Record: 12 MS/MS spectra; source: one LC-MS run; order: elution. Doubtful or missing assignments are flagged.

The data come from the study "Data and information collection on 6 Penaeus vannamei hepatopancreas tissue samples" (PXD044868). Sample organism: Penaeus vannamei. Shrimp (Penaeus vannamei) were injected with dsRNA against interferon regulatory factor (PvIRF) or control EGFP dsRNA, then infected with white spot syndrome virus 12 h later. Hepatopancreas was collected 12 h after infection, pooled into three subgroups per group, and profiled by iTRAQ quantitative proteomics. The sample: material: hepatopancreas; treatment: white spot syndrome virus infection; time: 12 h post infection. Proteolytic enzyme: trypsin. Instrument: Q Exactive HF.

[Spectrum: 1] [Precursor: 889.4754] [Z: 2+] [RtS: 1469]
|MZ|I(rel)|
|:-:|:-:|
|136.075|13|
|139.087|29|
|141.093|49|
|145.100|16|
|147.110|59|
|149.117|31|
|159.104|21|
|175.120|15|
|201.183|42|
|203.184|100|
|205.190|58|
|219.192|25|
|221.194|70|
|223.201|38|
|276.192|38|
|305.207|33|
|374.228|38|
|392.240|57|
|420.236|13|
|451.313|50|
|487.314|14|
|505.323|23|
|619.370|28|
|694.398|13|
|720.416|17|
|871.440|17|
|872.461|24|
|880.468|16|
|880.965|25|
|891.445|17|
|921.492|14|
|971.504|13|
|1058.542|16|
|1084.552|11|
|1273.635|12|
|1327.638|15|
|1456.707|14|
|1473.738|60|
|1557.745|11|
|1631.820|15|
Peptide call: (+304.21)-SLNTSGGYNEK(+304.21) 0.99
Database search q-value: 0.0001
Cleavage: one end was not made by the enzyme
Stretches of unproven order: N9-E10
Fragment ions: 136.075 is Y immonium | 392.240 is b1 | 451.313 is y1 | 487.314 is b2-H2O | 505.323 is b2 | 619.370 is b3 | 694.398 is y3 | 720.416 is b4 | 880.468 is precursor-H2O^2 | 880.965 is precursor-NH3^2 | 921.492 is b7 | 971.504 is y6 | 1058.542 is y7 | 1084.552 is b8 | 1273.635 is y9 | 1327.638 is b10

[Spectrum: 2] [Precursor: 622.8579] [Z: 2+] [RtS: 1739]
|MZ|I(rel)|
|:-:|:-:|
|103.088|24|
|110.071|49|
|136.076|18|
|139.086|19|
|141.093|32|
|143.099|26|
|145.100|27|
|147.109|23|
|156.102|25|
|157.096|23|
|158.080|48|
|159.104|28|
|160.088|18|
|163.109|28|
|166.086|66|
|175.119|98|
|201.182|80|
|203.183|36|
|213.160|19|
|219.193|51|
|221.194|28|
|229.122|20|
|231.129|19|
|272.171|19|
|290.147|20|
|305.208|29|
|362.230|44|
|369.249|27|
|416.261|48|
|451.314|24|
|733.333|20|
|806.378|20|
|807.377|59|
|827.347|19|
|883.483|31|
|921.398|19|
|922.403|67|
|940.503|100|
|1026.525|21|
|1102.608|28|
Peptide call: (+304.21)-GPQIIC(+57.02)PR 0.35; something unlisted 0.65
Fragment ions: 175.119 is y1 | 272.171 is y2 | 362.230 is b1 | 883.483 is y7

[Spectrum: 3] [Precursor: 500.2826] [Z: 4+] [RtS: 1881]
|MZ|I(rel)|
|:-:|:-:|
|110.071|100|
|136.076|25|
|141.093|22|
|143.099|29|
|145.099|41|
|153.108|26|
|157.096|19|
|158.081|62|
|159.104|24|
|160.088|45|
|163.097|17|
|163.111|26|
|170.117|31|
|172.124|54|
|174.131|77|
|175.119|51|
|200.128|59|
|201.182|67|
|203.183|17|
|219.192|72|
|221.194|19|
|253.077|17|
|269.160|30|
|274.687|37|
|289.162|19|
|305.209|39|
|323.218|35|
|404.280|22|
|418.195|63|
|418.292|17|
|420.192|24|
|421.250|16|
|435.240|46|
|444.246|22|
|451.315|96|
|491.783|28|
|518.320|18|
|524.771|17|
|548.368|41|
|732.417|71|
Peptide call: no reliable match

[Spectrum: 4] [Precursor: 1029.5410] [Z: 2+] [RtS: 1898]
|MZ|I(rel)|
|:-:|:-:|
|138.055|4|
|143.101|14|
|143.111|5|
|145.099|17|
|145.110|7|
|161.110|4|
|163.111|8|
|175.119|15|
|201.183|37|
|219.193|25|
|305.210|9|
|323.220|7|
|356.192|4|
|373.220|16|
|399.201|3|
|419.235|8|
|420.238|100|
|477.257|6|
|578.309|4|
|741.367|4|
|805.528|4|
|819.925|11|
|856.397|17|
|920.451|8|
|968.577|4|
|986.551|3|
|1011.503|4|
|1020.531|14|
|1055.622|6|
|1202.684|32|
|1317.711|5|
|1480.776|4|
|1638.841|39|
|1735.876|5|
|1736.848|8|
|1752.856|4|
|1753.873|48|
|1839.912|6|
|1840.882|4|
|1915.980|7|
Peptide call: (+304.21)-N(+0.98)GTYDFSYK(+304.21)PTR 0.99
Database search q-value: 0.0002
Organism: Penaeus vannamei
Stretches of unproven order: P10-T11
Fragment ions: 175.119 is y1 | 305.210 is whole tag | 356.192 is y3-NH3 | 373.220 is y3 | 420.238 is b1 | 477.257 is b2 | 578.309 is b3 | 741.367 is b4 | 805.528 is y4 | 819.925 is y11^2 | 856.397 is b5 | 968.577 is y5 | 1020.531 is precursor-H2O^2 | 1055.622 is y6 | 1202.684 is y7 | 1317.711 is y8 | 1480.776 is y9 | 1638.841 is y11

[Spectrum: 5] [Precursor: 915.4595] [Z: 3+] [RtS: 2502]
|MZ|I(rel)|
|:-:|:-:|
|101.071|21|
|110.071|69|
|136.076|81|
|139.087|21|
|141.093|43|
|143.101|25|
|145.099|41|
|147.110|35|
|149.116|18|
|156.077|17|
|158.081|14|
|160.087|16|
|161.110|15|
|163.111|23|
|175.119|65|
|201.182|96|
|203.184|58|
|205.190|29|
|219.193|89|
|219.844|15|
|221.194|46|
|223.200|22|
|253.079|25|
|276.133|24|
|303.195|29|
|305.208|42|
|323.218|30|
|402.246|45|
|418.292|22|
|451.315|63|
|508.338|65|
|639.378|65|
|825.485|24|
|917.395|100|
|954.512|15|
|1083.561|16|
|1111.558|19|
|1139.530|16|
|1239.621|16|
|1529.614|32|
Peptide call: YEK(+304.21)EEGAQFQFEESVMGK(+304.21) 0.90
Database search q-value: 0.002
Organism: Penaeus vannamei
Stretches of unproven order: Y1-A7, F9-F11, S14-V15
Fragment ions: 101.071 is Q immonium | 136.076 is Y immonium | 451.315 is y1 | 508.338 is y2 | 639.378 is y3 | 825.485 is y5 | 954.512 is y6 | 1083.561 is y7 | 1111.558 is b7 | 1239.621 is b8

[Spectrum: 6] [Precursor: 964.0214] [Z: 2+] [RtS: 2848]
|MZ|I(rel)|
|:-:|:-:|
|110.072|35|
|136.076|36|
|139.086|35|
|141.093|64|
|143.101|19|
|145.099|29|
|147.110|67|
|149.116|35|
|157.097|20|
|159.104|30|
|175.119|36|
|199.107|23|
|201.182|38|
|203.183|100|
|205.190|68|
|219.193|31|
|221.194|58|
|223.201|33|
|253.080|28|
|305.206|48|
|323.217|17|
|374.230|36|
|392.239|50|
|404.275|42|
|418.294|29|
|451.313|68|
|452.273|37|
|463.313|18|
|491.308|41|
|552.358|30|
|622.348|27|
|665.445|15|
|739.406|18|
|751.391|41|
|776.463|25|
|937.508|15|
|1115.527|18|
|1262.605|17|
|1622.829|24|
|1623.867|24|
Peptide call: (+304.21)-SVMEYSNFLTK(+304.21) 0.99
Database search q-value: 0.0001
Organism: Penaeus vannamei
Cleavage: one end was not made by the enzyme
Stretches of unproven order: Y5-N7
Fragment ions: 136.076 is Y immonium | 392.239 is b1 | 451.313 is y1 | 463.313 is a2 | 491.308 is b2 | 552.358 is y2 | 622.348 is b3 | 665.445 is y3 | 751.391 is b4 | 1115.527 is b7 | 1262.605 is b8

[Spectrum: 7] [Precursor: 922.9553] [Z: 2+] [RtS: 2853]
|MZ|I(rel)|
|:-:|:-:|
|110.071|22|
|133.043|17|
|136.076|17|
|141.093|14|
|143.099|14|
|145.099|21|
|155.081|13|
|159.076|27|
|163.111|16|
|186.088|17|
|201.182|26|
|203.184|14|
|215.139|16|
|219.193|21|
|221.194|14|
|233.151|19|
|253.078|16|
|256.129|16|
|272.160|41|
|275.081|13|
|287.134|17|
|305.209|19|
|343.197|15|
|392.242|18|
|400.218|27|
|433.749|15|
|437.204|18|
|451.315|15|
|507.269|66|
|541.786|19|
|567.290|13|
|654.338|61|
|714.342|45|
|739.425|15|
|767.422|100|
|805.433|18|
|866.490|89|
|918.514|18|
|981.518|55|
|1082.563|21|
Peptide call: (+304.21)-SDFIVDTC(+57.02)NAGAGTL 0.99
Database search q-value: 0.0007
Organism: Penaeus vannamei
Cleavage: one end was not made by the enzyme
Stretches of unproven order: C8-G13, T14-L15
Fragment ions: 133.043 is C(cam) immonium | 159.076 is GT internal | 186.088 is NA internal | 215.139 is y2-H2O | 233.151 is y2 | 272.160 is y3-H2O | 275.081 is C(+57.02)N internal | 287.134 is GAGT internal | 343.197 is y4-H2O | 392.242 is b1 | 400.218 is y5-H2O | 507.269 is b2 | 654.338 is b3 | 739.425 is a4 | 767.422 is b4 | 866.490 is b5 | 981.518 is b6 | 1082.563 is b7

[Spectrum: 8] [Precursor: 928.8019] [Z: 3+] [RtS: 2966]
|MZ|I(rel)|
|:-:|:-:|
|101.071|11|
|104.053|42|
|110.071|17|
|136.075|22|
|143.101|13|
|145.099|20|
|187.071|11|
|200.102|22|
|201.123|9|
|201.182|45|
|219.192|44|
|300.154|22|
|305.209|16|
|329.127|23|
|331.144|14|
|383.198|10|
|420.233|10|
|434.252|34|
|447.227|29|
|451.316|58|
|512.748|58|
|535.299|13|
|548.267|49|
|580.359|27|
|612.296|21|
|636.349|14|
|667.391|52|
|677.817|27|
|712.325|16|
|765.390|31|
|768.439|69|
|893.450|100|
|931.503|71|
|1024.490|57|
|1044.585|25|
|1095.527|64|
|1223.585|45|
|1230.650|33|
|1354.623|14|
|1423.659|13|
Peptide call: (+304.21)-ETTEQMAQMSLGELYTSEK(+304.21) 0.99
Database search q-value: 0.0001
Organism: Penaeus vannamei
Cleavage: one end was not made by the enzyme
Stretches of unproven order: S10-L11, G12-E13
Fragment ions: 101.071 is Q immonium | 104.053 is M immonium | 136.075 is Y immonium | 187.071 is GE internal | 200.102 is AQ internal | 201.123 is SL internal | 300.154 is LGE internal | 331.144 is QMA internal | 434.252 is b1 | 451.316 is y1 | 535.299 is b2 | 580.359 is y2 | 636.349 is b3 | 667.391 is y3 | 765.390 is b4 | 768.439 is y4 | 893.450 is b5 | 931.503 is y5 | 1024.490 is b6 | 1044.585 is y6 | 1095.527 is b7 | 1223.585 is b8 | 1230.650 is y8 | 1354.623 is b9

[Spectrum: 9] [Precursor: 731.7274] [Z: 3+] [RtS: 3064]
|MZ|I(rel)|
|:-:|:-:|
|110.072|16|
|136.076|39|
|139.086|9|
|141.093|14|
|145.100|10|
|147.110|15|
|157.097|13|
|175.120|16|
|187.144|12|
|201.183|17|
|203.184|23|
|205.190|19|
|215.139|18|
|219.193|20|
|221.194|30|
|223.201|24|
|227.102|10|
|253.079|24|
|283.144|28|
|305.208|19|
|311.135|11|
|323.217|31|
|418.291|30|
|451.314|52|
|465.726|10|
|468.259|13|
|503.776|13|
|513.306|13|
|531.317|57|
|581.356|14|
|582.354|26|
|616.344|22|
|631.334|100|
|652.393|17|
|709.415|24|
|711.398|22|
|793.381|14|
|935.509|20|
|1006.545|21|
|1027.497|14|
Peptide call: (+304.21)-IYAGPEAFSEIEMK(+304.21) 0.99
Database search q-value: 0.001
Cleavage: one end was not made by the enzyme
Stretches of unproven order: P5-E6, F8-I11
Fragment ions: 136.076 is Y immonium | 305.208 is whole tag | 418.291 is b1 | 451.314 is y1 | 468.259 is y5-H2O^2 | 581.356 is b2 | 582.354 is y2 | 652.393 is b3 | 709.415 is b4 | 711.398 is y3 | 935.509 is b6 | 1006.545 is b7

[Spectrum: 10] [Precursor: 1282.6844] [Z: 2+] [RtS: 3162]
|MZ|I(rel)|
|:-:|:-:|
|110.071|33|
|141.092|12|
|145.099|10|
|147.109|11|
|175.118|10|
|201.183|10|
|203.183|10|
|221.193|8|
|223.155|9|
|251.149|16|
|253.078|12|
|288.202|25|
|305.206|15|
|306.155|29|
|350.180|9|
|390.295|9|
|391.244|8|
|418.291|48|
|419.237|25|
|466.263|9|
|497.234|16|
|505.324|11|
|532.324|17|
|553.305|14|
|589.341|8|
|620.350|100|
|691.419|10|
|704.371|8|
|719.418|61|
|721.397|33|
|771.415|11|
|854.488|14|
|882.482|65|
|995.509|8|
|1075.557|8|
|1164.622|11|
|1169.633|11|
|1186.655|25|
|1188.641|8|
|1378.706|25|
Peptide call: (+304.21)-LSDVYPGQVDPTGPIPAHILGN 0.90
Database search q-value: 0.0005
Organism: Penaeus vannamei
Cleavage: one end was not made by the enzyme
Stretches of unproven order: P6-Q8, V9-D10, P11-I15, P16-A17, H18-N22
Fragment ions: 110.071 is H immonium | 223.155 is HI-CO internal | 251.149 is HI internal | 306.155 is PAH internal | 390.295 is a1 | 418.291 is b1 | 419.237 is IPAH internal | 466.263 is PTGPI internal | 497.234 is PGQVD internal | 505.324 is b2 | 532.324 is PAHIL internal | 553.305 is y5 | 589.341 is PAHILG internal | 620.350 is b3 | 704.371 is y7-NH3 | 719.418 is b4 | 721.397 is y7 | 854.488 is a5 | 882.482 is b5 | 1164.622 is b8 | 1169.633 is y12-NH3 | 1186.655 is y12 | 1378.706 is b10

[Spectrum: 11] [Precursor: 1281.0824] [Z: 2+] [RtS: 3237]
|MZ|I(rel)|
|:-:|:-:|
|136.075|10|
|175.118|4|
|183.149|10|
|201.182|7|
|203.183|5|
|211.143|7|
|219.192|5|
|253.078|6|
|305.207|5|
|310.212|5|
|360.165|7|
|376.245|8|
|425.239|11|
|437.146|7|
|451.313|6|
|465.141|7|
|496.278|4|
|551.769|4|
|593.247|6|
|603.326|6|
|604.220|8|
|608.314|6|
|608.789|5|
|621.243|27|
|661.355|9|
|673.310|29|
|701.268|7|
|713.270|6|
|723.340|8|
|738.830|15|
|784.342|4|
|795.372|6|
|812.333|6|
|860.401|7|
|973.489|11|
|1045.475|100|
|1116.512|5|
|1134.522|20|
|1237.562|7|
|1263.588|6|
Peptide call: (+304.21)-STDDHLENEMIFDSNFETL 0.85; something unlisted 0.15
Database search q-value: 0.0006
Organism: Penaeus vannamei
Cleavage: one end was not made by the enzyme
Stretches of unproven order: S1-D3, E7-E9, F12-L19
Fragment ions: 608.314 is b3 | 673.310 is b9^2 | 723.340 is b4 | 738.830 is b10^2 | 795.372 is b11^2 | 860.401 is b5 | 973.489 is b6

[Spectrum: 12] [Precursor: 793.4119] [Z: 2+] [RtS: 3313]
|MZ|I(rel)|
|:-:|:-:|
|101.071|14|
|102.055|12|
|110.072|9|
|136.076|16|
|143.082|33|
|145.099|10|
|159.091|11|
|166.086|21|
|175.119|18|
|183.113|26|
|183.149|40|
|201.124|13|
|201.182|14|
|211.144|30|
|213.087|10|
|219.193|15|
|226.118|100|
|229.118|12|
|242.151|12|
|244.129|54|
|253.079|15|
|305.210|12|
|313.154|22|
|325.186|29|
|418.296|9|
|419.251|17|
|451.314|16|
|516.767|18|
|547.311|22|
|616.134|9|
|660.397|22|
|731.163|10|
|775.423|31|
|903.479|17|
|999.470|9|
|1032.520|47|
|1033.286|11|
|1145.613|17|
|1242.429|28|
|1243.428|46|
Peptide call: (+304.21)-NQLDQELQFF 0.99
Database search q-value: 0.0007
Organism: Penaeus vannamei
Cleavage: one end was not made by the enzyme
Stretches of unproven order: none
Fragment ions: 101.071 is Q immonium | 102.055 is E immonium | 166.086 is y1 | 305.210 is whole tag | 313.154 is y2 | 419.251 is b1 | 547.311 is b2 | 660.397 is b3 | 775.423 is b4 | 903.479 is b5 | 1032.520 is b6 | 1145.613 is b7